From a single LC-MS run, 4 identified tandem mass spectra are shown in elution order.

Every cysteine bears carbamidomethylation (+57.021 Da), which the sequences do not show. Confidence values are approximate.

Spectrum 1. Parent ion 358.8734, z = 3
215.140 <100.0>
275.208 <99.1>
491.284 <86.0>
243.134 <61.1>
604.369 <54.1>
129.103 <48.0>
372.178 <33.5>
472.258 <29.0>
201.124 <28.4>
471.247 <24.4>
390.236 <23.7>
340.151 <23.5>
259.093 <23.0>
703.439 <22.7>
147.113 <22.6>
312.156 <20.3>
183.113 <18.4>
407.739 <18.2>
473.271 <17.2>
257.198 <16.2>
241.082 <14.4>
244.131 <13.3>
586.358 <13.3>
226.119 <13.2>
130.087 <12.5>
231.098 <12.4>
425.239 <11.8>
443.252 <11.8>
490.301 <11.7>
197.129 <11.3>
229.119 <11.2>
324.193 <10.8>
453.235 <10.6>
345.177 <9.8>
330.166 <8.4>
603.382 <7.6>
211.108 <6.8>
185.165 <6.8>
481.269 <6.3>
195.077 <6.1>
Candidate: LEEVLTN[Deamidated]KK
Match confidence: 0.99
Not ruled out: n/a
PTMs: deamidation on N7; Formula: C47H83N11O17; Mass error: +1.4 ppm
Ion assignments: 129.103: y1-H2O, 130.087: y1-NH3, 147.113: y1, 201.124: int EV-CO, 211.108: int EV-H2O, 215.140: a2, 229.119: int EV, 231.098: int EE-CO, 241.082: int EE-H2O, 243.134: b2, 244.131: int N[Deamidated]K, 257.198: y2-H2O, 259.093: int EE, 275.208: y2, 312.156: int LTN[Deamidated]-H2O, 330.166: int LTN[Deamidated], 345.177: int TN[Deamidated]K, 372.178: b3, 390.236: y3, 407.739: y7-H2O^2, 443.252: a4, 453.235: b4-H2O, 471.247: b4, 472.258: y8-H2O^2, 473.271: y4-H2O, 481.269: y8^2, 491.284: y4, 586.358: y5-H2O, 604.369: y5, 703.439: y6

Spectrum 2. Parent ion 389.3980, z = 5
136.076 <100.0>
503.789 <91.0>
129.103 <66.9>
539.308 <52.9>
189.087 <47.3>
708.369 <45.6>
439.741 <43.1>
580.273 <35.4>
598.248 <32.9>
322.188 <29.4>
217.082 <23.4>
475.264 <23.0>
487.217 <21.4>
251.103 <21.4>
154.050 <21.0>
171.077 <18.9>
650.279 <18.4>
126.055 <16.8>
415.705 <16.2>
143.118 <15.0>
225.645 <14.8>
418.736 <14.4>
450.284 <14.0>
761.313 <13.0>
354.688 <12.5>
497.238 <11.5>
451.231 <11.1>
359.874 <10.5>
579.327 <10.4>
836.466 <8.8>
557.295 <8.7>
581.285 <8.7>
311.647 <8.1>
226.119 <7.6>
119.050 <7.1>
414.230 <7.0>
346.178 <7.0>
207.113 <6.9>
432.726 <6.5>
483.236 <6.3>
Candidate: SQ[Deamidated]NKEDYAGLKEEFRK
Match confidence: 0.90
Not ruled out: SQN[Deamidated]KEDYAGLKEEFRK (0.10)
The doubt is over which residue is modified.
PTMs: deamidation on Q2; Formula: C84H131N23O30; Mass error: +5.3 ppm
Ion assignments under the best match: 129.103: y1-H2O, 136.076: immonium Y, 189.087: a2, 217.082: b2, 225.645: y3^2, 346.178: y5-NH3^2, 354.688: y5^2, 359.874: y9^3, 414.230: y10^3, 418.736: y6^2, 450.284: y3, 487.217: int NKED, 503.789: y8^2, 539.308: y9^2, 579.327: y4, 708.369: y5, 836.466: y6

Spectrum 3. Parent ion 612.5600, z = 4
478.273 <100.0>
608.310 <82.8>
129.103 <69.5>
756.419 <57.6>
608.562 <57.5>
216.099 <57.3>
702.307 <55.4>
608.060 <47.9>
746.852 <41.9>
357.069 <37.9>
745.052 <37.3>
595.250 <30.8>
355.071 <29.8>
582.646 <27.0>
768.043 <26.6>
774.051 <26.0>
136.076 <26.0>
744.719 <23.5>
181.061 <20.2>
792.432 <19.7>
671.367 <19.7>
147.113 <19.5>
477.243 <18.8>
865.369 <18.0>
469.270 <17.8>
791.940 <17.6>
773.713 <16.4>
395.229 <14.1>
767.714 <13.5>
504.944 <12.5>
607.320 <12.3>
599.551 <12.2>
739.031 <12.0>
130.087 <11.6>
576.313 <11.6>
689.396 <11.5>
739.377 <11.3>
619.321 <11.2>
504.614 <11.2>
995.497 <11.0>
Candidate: SQNKEDYAGLKEEFRKEFTK
Match confidence: 0.99
Not ruled out: n/a
PTMs: none; Formula: C108H167N29O36; Mass error: -0.8 ppm
Ion assignments: 129.103: y1-H2O, 130.087: y1-NH3, 136.076: immonium Y, 147.113: y1, 216.099: b2, 395.229: y3, 469.270: y7-H2O^2, 478.273: y7^2, 504.614: y12^3, 504.944: y12^3+i, 582.646: y14^3, 607.320: y9^2, 608.060: prec-H2O^4, 608.310: prec-NH3^4, 608.562: prec-NH3^4+i, 671.367: y10^2, 702.307: b6, 744.719: y18^3, 745.052: y18^3+i, 746.852: b13^2, 756.419: y12^2, 767.714: b19^3, 768.043: b19^3+i, 791.940: y13^2, 865.369: b7, 995.497: y16^2

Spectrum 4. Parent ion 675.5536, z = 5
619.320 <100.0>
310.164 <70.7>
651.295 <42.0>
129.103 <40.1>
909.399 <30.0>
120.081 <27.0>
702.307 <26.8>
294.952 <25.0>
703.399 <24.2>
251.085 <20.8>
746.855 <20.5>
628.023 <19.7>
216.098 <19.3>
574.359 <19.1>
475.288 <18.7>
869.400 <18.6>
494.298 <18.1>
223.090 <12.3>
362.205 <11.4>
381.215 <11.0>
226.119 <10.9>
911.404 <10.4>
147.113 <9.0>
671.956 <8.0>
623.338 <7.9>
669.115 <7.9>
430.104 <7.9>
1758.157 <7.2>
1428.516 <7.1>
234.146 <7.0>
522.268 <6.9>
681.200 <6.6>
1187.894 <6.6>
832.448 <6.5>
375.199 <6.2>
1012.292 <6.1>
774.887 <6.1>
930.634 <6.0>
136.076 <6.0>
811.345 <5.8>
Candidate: SQNKEDYAGLKEEFRKEFTKLEEVLTNK
Match confidence: 0.90
Not ruled out: n/a
PTMs: none; Formula: C149H237N39O50; Mass error: +3.4 ppm
Ion assignments: 120.081: immonium F, 129.103: y1-H2O, 136.076: immonium Y, 147.113: y1, 216.098: b2, 362.205: y3, 475.288: y4, 574.359: y5, 628.023: y15^3, 671.956: prec-H2O^5, 702.307: b6, 703.399: y6, 746.855: b13^2, 832.448: y7

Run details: Taxon: Homo sapiens. Cleavage enzyme: trypsin. MS2 fragmentation method: HCD.